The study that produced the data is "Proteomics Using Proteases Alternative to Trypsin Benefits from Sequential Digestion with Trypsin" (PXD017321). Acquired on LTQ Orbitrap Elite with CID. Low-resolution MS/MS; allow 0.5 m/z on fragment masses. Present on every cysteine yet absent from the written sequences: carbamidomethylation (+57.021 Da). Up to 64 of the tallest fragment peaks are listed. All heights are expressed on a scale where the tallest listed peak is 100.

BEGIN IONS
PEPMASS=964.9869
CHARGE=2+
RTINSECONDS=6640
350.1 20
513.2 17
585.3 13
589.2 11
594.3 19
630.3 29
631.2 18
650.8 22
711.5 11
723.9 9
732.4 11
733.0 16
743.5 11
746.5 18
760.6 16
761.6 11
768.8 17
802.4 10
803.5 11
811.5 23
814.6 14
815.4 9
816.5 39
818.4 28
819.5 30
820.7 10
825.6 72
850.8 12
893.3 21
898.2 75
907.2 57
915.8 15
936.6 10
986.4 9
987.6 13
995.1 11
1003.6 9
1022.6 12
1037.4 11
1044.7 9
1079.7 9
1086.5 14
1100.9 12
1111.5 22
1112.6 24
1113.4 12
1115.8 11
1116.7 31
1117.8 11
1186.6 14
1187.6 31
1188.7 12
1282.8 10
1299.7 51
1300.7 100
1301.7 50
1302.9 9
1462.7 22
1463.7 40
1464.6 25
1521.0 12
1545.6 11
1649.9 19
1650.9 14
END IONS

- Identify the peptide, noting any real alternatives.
  1. DVGLGFKTPAEAIYGEYV (prob. 99%)

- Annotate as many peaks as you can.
  b6 589.2, y5 630.3, b8 818.4, b10 986.4, y10 1111.5, b12 1186.6, b13 1299.7, b14 1462.7

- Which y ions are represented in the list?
  y5 and y10.

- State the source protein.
  Small ribosomal subunit protein uS17A (rps1101, P0CT73), residues 34 to 51.